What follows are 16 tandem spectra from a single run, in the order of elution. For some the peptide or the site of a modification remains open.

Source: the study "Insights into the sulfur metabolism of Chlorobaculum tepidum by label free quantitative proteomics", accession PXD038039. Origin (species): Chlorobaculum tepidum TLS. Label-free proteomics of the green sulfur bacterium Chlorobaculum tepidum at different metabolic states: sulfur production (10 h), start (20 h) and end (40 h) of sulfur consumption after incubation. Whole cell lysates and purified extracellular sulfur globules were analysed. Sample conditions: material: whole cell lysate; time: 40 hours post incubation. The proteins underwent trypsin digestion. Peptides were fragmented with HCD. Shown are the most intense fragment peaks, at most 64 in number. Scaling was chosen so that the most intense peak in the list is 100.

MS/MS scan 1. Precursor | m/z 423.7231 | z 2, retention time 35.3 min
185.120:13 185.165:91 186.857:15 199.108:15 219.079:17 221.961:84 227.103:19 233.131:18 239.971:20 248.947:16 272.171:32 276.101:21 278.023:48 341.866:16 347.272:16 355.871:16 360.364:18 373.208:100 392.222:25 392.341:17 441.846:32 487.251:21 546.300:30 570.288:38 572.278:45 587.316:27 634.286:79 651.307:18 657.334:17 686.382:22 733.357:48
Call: LVM[Oxidation]NPEK (confidence 0.99)
Measured neutral mass: 845.432 Da
Fragment matches: 373.208 (y3) | 487.251 (y4) | 634.286 (y5) | 733.357 (y6) | 570.288 (y5-CH4SO) | 185.165 (a2)

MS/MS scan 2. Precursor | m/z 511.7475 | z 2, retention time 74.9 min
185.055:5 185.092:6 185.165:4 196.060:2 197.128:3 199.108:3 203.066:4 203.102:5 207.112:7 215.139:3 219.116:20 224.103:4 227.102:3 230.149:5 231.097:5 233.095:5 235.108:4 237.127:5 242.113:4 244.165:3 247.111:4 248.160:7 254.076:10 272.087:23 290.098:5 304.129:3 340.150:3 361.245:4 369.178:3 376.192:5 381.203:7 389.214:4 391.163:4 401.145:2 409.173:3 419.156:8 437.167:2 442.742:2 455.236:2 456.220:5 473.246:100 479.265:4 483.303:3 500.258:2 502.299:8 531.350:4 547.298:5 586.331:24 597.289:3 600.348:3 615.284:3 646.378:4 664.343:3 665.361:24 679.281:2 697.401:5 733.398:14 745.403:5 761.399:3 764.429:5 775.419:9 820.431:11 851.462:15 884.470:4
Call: DSSFLPSGGR (confidence 0.99)
Measured neutral mass: 1021.480 Da
Fragment matches: 376.192 (y4) | 473.246 (y5) | 237.127 (y5^2+) | 586.331 (y6) | 733.398 (y7) | 820.431 (y8) | 203.066 (b2) | 290.098 (b3) | 437.167 (b4) | 455.236 (y5-H2O) | 456.220 (y5-NH3) | 185.055 (b2-H2O) | 272.087 (b3-H2O) | 419.156 (b4-H2O) | 409.173 (a4) | 185.092 (int PS) | 207.112 (int SF-CO) | 224.103 (int PSG-H2O) | 235.108 (int SF) | 242.113 (int PSG)
Apparently also in the isolation window: M[Oxidation]VEDGILTK/2 at m/z 511.26, with 247.111 (b2) | 248.160 (y2) | 361.245 (y3) | 531.350 (y5) | 646.378 (y6) | 775.419 (y7)

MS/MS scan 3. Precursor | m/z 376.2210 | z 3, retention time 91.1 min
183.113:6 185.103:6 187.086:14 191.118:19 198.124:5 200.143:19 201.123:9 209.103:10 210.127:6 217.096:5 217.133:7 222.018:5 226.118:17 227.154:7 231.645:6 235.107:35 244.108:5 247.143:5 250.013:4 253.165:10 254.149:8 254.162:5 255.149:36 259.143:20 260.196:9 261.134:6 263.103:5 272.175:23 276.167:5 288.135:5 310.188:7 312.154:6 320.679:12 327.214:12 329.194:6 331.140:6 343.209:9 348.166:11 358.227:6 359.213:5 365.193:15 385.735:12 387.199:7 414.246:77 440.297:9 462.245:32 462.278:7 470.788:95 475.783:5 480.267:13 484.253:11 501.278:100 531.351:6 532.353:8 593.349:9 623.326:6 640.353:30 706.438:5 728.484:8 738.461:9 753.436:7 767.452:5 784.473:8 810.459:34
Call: WLGIRPQTR (confidence 0.99)
Measured neutral mass: 1125.641 Da
Fragment matches: 276.167 (y2) | 501.278 (y4) | 329.194 (y5^2+) | 385.735 (y6^2+) | 414.246 (y7^2+) | 470.788 (y8^2+) | 259.143 (y2-NH3) | 387.199 (y3-NH3) | 484.253 (y4-NH3) | 640.353 (y5-NH3) | 320.679 (y5-NH3^2+) | 753.436 (y6-NH3) | 810.459 (y7-NH3) | 462.278 (y8-NH3^2+) | 272.175 (a2) | 198.124 (int PQ-CO) | 226.118 (int PQ) | 254.162 (int RP) | 327.214 (int GIR) | 440.297 (int LGIR)

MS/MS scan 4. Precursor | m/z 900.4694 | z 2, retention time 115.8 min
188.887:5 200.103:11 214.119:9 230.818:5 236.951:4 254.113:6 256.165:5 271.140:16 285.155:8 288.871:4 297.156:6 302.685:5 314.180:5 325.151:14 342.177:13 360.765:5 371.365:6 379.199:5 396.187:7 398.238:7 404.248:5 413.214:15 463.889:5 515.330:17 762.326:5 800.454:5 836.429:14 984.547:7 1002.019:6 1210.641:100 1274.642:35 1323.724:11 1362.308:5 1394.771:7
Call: AQAAAIPEM[Oxidation]TGLDLVQR (confidence 0.90)
Measured neutral mass: 1798.924 Da
Fragment matches: 515.330 (y4) | 800.454 (y7) | 1274.642 (y11) | 200.103 (b2) | 271.140 (b3) | 342.177 (b4) | 413.214 (b5) | 984.547 (y9-CH4SO) | 1210.641 (y11-CH4SO) | 1323.724 (y12-CH4SO) | 1394.771 (y13-CH4SO) | 254.113 (b3-NH3) | 325.151 (b4-NH3) | 396.187 (b5-NH3) | 314.180 (a4) | 214.119 (int AAA) | 256.165 (int AAI)

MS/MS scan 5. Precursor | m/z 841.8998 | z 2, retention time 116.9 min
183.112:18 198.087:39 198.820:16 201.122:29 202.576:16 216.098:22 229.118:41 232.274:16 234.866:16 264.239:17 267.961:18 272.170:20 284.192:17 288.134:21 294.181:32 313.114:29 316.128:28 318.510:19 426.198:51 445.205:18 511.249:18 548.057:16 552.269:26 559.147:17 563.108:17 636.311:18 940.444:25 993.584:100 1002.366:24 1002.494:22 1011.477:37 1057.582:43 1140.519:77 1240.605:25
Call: LDNTVEATTWEEFK (confidence 0.90)
Measured neutral mass: 1681.785 Da
Fragment matches: 294.181 (y2) | 552.269 (y4) | 940.444 (y7) | 1011.477 (y8) | 1140.519 (y9) | 229.118 (b2) | 426.198 (b4-H2O) | 201.122 (a2)

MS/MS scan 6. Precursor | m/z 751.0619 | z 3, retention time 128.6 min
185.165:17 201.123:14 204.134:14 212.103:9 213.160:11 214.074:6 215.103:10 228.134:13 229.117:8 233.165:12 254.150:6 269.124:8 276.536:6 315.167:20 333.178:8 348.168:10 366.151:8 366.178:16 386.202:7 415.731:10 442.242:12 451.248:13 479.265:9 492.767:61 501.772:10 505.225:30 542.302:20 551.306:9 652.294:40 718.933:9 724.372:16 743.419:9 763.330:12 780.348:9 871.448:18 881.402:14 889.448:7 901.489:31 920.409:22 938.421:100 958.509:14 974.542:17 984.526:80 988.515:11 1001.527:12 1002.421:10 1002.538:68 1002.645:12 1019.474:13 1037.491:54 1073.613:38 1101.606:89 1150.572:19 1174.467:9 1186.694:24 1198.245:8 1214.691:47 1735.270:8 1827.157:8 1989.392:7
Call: IFSRPAASATVLVGTQFGDEGK (confidence 0.99)
Measured neutral mass: 2250.164 Da
Fragment matches: 204.134 (y2) | 333.178 (y3) | 505.225 (y5) | 652.294 (y6) | 780.348 (y7) | 881.402 (y8) | 938.421 (y9) | 1037.491 (y10) | 1150.572 (y11) | 743.419 (b7) | 415.731 (b8^2+) | 901.489 (b9) | 451.248 (b9^2+) | 1002.538 (b10) | 501.772 (b10^2+) | 1101.606 (b11) | 551.306 (b11^2+) | 1214.691 (b12) | 315.167 (y3-H2O) | 763.330 (y7-NH3) | 920.409 (y9-H2O) | 1019.474 (y10-H2O) | 442.242 (b9-H2O^2+) | 984.526 (b10-H2O) | 492.767 (b10-H2O^2+) | 542.302 (b11-H2O^2+) | 233.165 (a2) | 974.542 (a10) | 1073.613 (a11) | 1186.694 (a12) | 185.165 (int VL-CO) | 201.123 (int TV) | 213.160 (int VL) | 386.202 (int VGTQ)

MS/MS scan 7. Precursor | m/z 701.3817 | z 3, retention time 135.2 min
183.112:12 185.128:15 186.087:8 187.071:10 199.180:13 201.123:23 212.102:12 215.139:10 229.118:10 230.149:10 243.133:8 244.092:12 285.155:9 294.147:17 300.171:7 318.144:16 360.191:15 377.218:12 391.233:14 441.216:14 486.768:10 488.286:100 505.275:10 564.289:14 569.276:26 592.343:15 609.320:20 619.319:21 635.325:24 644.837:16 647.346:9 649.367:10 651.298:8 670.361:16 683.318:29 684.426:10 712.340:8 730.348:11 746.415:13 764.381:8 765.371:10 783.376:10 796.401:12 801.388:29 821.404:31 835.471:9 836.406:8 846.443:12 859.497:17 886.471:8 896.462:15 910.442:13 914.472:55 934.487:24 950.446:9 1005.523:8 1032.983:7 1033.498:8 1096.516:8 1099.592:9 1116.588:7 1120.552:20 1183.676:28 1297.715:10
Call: STFINEINPNIIVTEGGRK (confidence 0.90)
Measured neutral mass: 2101.123 Da
Fragment matches: 647.346 (y6) | 746.415 (y7) | 859.497 (y8) | 1183.676 (y11) | 592.343 (y11^2+) | 1297.715 (y12) | 649.367 (y12^2+) | 318.144 (b3-H2O)
Apparently also in the isolation window: AVNAAHAWLADANLNGAFM[Oxidation]K/3 at m/z 701.01, with 285.155 (b3) | 294.147 (y2) | 441.216 (y3) | 564.289 (b6) | 569.276 (y5) | 635.325 (b7) | 683.318 (y6) | 796.401 (y7) | 821.404 (b8) | 910.442 (y8) | 934.487 (b9) | 1005.523 (b10) | 1120.552 (b11)

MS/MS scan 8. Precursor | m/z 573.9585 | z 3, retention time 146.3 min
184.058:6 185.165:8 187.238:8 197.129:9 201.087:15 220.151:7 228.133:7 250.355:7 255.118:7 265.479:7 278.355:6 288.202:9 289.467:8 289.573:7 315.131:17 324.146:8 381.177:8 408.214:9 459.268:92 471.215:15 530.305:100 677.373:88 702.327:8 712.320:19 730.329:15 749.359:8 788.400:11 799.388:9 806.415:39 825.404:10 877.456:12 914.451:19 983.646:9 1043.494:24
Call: FWHTGTIAEFAGNIR (confidence 0.99)
Measured neutral mass: 1718.854 Da
Fragment matches: 288.202 (y2) | 459.268 (y4) | 530.305 (y5) | 677.373 (y6) | 806.415 (y7) | 877.456 (y8) | 471.215 (b3) | 730.329 (b6) | 914.451 (b8) | 1043.494 (b9) | 788.400 (y7-H2O) | 712.320 (b6-H2O) | 825.404 (b7-H2O) | 201.087 (int AE) | 228.133 (int NI) | 324.146 (int WH)

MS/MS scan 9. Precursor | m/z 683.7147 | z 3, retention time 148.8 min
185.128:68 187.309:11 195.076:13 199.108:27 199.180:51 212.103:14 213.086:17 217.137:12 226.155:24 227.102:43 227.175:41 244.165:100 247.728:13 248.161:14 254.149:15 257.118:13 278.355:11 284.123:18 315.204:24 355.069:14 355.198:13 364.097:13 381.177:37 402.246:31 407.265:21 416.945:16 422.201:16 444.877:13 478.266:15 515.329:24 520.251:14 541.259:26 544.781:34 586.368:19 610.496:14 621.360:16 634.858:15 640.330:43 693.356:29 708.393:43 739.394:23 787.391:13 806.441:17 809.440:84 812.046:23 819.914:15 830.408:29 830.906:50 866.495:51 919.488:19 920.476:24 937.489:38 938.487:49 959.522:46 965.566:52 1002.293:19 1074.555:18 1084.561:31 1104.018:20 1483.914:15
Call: ILVKEGPEVFQTSVDFIK (confidence 0.90)
Measured neutral mass: 2048.122 Da
Fragment matches: 407.265 (y3) | 621.360 (y5) | 708.393 (y6) | 809.440 (y7) | 1084.561 (y9) | 227.175 (b2) | 866.495 (b8) | 965.566 (b9) | 919.488 (y8-H2O) | 920.476 (y8-NH3) | 959.522 (y17-H2O^2+) | 199.180 (a2) | 284.123 (int EGP)

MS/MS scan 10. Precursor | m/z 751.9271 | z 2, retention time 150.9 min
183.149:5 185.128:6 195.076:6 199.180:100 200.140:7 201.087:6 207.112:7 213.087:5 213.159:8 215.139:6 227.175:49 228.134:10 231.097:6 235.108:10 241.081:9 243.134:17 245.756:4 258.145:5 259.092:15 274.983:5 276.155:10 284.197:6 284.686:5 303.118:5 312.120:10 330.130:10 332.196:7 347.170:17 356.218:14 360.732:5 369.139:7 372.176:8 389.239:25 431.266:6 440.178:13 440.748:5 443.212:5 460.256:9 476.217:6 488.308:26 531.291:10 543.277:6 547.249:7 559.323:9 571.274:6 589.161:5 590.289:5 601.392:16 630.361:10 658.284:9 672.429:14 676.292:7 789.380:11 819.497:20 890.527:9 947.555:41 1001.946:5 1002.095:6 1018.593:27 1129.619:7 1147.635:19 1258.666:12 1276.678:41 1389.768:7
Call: IIEEAGAFAIVLEK (confidence 0.99)
Measured neutral mass: 1501.840 Da
Fragment matches: 276.155 (y2) | 389.239 (y3) | 488.308 (y4) | 601.392 (y5) | 672.429 (y6) | 819.497 (y7) | 890.527 (y8) | 947.555 (y9) | 1018.593 (y10) | 1147.635 (y11) | 1276.678 (y12) | 1389.768 (y13) | 227.175 (b2) | 356.218 (b3) | 258.145 (y2-H2O) | 1129.619 (y11-H2O) | 1258.666 (y12-H2O) | 199.180 (a2) | 185.128 (int AI) | 201.087 (int EA) | 213.159 (int IV) | 215.139 (int IE-CO) | 231.097 (int EE-CO) | 241.081 (int EE-H2O) | 243.134 (int IE) | 259.092 (int EE) | 284.197 (int AIV) | 312.120 (int EEA-H2O) | 330.130 (int EEA) | 332.196 (int FAI) | 347.170 (int AGAF) | 372.176 (int IEE) | 431.266 (int FAIV) | 443.212 (int IEEA)

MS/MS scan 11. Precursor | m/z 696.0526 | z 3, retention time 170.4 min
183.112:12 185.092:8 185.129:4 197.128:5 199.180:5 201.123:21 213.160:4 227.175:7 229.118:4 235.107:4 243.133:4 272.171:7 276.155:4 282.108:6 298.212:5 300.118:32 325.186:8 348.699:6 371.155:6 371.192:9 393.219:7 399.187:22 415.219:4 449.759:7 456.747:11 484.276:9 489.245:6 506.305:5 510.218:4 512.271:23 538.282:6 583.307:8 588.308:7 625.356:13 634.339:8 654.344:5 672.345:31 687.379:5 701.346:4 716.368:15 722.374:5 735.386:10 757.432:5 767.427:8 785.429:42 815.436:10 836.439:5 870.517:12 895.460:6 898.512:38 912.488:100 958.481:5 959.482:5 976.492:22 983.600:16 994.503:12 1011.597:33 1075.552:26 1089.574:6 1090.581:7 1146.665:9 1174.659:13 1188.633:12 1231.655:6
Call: RFPAAELLLYPVQVQGER (confidence 0.99)
Measured neutral mass: 2085.136 Da
Fragment matches: 489.245 (y4) | 588.308 (y5) | 716.368 (y6) | 815.436 (y7) | 912.488 (y8) | 456.747 (y8^2+) | 1075.552 (y9) | 538.282 (y9^2+) | 1188.633 (y10) | 672.345 (b6) | 785.429 (b7) | 393.219 (b7^2+) | 898.512 (b8) | 449.759 (b8^2+) | 1011.597 (b9) | 506.305 (b9^2+) | 1174.659 (b10) | 895.460 (y8-NH3) | 757.432 (a7) | 870.517 (a8) | 983.600 (a9) | 1146.665 (a10) | 197.128 (int PV) | 199.180 (int LL-CO) | 227.175 (int LL) | 243.133 (int EL) | 325.186 (int PVQ)

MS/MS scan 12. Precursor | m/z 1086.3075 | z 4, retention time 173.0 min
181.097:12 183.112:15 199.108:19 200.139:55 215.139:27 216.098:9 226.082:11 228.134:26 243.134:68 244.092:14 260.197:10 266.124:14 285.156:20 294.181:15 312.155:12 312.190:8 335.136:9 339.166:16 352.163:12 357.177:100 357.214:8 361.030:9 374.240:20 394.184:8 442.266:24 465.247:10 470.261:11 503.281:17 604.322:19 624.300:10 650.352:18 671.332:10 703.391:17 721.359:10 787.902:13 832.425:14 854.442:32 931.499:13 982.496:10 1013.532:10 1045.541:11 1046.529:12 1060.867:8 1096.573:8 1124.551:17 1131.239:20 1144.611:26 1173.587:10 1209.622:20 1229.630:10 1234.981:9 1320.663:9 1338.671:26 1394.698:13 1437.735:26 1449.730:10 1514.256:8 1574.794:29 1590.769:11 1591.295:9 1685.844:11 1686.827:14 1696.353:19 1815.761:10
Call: LENIGNPTIPIHQQVEVNVSQETVQHVENLQGFFENLK (confidence 0.90)
Measured neutral mass: 4341.201 Da
Fragment matches: 260.197 (y2) | 374.240 (y3) | 503.281 (y4) | 650.352 (y5) | 854.442 (y7) | 982.496 (y8) | 1209.622 (y10) | 1338.671 (y11) | 1437.735 (y12) | 1574.794 (y13) | 787.902 (y13^2+) | 1173.587 (y20^2+) | 1590.769 (y27^2+) | 1060.867 (y27^3+) | 243.134 (b2) | 357.177 (b3) | 470.261 (b4) | 357.214 (y3-NH3) | 1685.844 (y14-NH3) | 1449.730 (y25-NH3^2+) | 339.166 (b3-H2O) | 624.300 (b6-NH3) | 721.359 (b7-NH3) | 215.139 (a2) | 442.266 (a4) | 181.097 (int PT-H2O) | 199.108 (int PT) | 200.139 (int NI-CO) | 216.098 (int SQ) | 226.082 (int EN-H2O) | 228.134 (int NI) | 244.092 (int EN) | 266.124 (int HQ) | 285.156 (int NIG) | 294.181 (int PTI-H2O) | 312.190 (int PTI) | 352.163 (int GFF) | 394.184 (int HQQ) | 604.322 (int PIHQQ) | 703.391 (int PIHQQV)

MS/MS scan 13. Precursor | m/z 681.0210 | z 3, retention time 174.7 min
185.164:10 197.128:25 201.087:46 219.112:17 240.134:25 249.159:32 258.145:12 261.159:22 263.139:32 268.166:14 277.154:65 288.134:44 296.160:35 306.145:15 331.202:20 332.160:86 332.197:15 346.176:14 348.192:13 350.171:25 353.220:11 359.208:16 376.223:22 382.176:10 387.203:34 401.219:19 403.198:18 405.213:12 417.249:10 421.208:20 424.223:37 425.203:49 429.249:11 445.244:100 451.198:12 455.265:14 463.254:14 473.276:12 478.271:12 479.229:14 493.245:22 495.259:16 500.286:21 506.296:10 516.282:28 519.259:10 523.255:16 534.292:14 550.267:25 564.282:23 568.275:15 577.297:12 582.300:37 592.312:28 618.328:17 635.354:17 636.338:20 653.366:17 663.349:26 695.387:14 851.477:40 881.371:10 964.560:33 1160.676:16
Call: M[Oxidation]LESM[Oxidation]TGVPVLGVIPYFR (confidence 0.90)
Measured neutral mass: 2040.041 Da
Fragment matches: 582.300 (y4) | 695.387 (y5) | 348.192 (y5^2+) | 851.477 (y7) | 964.560 (y8) | 1160.676 (y10) | 881.371 (b8) | 197.128 (b2-CH4SO)

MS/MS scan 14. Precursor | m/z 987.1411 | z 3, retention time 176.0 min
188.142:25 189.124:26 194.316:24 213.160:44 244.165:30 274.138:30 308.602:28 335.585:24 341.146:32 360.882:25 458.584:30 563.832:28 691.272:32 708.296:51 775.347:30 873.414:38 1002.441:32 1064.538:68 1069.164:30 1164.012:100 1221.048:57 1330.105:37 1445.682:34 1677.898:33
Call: YSGTEVHVEGEDYLIM[Oxidation]RESDIFAILG (confidence 0.60) / other (confidence 0.40)
Measured neutral mass: 2958.401 Da
Fragment matches: 189.124 (y2) | 873.414 (b8) | 1002.441 (b9) | 1164.012 (b20^2+)

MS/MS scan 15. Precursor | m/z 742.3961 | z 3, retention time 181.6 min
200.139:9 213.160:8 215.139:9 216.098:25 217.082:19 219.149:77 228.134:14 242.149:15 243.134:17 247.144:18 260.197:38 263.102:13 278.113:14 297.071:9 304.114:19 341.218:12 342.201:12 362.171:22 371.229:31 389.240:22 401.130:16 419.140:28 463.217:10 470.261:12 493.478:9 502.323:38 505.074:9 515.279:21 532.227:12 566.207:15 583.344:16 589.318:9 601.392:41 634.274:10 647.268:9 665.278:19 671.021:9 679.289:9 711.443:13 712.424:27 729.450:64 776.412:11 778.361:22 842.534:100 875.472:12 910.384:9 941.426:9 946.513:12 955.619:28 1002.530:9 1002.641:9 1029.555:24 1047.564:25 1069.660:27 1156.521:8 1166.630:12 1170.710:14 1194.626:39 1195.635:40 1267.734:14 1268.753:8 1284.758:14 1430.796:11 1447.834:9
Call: VFDTSDIYNTNLLQVLELK (confidence 0.99)
Measured neutral mass: 2224.166 Da
Fragment matches: 260.197 (y2) | 389.240 (y3) | 502.323 (y4) | 601.392 (y5) | 729.450 (y6) | 842.534 (y7) | 955.619 (y8) | 1069.660 (y9) | 1170.710 (y10) | 1284.758 (y11) | 247.144 (b2) | 362.171 (b3) | 463.217 (b4) | 665.278 (b6) | 778.361 (b7) | 941.426 (b8) | 1156.521 (b10) | 371.229 (y3-H2O) | 711.443 (y6-H2O) | 712.424 (y6-NH3) | 1267.734 (y11-NH3) | 1430.796 (y12-NH3) | 647.268 (b6-H2O) | 219.149 (a2) | 200.139 (int NL-CO) | 213.160 (int VL) | 215.139 (int LE-CO) | 216.098 (int NT) | 217.082 (int DT) | 228.134 (int NL) | 242.149 (int LQ) | 243.134 (int LE) | 263.102 (int FD) | 278.113 (int YN) | 304.114 (int DTS) | 341.218 (int NLL) | 342.201 (int VLE) | 419.140 (int DTSD) | 470.261 (int QVLE)

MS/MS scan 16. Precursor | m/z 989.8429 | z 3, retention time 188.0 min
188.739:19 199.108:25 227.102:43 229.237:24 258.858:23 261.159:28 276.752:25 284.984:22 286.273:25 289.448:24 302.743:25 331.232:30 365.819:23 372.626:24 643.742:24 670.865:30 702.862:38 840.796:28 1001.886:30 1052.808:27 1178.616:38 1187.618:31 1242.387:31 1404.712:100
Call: LFSNGVVIDEFTGALPEYQIEQWLAK (confidence 0.60) / other (confidence 0.40)
Measured neutral mass: 2966.507 Da
Fragment matches: 331.232 (y3) | 1178.616 (y9) | 1404.712 (y11) | 702.862 (y11^2+) | 261.159 (b2)